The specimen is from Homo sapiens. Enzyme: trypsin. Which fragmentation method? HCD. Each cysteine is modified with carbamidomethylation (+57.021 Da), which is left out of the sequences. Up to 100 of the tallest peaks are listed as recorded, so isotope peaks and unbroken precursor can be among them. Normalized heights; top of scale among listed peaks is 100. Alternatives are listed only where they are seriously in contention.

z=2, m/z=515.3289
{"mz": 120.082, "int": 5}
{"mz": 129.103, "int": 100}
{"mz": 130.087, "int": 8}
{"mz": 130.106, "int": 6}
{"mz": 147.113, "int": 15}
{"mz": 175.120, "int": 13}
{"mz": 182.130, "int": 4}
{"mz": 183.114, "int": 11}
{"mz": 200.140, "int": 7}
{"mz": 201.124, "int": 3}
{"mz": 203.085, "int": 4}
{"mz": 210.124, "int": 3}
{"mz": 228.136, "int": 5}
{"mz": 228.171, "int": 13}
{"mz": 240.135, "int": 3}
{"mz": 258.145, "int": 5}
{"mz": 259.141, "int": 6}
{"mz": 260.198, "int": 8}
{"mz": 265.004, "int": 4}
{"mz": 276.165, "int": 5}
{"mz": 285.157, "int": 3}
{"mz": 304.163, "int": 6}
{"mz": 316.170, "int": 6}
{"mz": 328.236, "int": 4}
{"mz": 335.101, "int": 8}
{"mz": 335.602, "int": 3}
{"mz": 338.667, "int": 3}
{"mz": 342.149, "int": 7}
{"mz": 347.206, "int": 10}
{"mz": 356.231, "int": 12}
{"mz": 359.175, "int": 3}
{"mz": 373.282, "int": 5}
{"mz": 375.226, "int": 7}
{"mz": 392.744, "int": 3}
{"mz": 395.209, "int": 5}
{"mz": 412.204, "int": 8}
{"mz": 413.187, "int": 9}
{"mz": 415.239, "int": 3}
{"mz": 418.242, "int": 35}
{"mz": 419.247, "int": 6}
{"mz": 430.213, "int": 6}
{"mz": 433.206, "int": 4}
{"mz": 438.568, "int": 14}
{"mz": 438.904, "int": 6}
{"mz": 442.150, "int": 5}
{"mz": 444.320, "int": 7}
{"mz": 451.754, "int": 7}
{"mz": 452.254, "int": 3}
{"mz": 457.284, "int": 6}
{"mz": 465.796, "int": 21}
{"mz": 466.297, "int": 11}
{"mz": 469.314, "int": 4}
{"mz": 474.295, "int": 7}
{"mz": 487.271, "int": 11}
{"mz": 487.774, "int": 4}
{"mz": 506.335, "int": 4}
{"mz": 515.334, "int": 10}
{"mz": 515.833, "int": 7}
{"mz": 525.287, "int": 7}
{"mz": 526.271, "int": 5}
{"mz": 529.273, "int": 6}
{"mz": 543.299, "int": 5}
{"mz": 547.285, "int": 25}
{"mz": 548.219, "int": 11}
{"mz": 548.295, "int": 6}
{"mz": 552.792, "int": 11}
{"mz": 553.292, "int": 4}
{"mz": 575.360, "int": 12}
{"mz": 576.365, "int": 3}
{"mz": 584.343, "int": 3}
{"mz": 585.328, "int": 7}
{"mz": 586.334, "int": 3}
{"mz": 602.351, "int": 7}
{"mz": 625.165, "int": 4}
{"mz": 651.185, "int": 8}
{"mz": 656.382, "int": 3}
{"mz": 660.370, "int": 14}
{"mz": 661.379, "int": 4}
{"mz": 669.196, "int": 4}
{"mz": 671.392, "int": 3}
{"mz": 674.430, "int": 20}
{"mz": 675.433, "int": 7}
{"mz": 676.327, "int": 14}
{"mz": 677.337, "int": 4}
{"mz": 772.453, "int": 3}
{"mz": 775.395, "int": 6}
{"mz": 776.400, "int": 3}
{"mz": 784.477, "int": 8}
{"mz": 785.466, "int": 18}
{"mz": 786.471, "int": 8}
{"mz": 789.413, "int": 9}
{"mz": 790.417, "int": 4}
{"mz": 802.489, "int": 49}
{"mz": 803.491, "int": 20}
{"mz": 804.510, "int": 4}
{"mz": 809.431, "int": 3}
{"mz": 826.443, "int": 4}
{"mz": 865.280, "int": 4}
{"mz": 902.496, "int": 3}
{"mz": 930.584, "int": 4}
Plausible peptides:
  VKQVMALLK (prob. 99%)
Mods: none
Elemental formula: C47H88N12O11S
Monoisotopic mass: 1028.6416 Da
Share of listed intensity explained: 47%
Bonds covered: 8 of 8
Source protein: Epsin-3 (EPN3, Q9H201)
Organism: Homo sapiens
Identified fragments: 129.10 y1-H2O, 802.49 y7, 465.80 y8 2+, 674.43 y6, 803.49 y7 13C, 785.47 y7-NH3, 147.11 y1, 228.17 b2, 575.36 y5, 356.23 b3, 466.30 y8 2+ 13C, 487.27 KQVM internal, 515.33 prec 2+, 786.47 y7-NH3 13C, 130.09 y1-NH3, 260.20 y2, 515.83 prec 2+ 13C, 444.32 y4, 675.43 y6 13C, 316.17 MAL internal, 457.28 y8-NH3 2+, 130.11 y1-H2O 13C, 430.21 QVMA internal, 373.28 y3, 328.24 a3, 930.58 y8, 576.37 y5 13C, 285.16 b5-NH3 2+, 415.24 VMAL internal, 359.18 QVM internal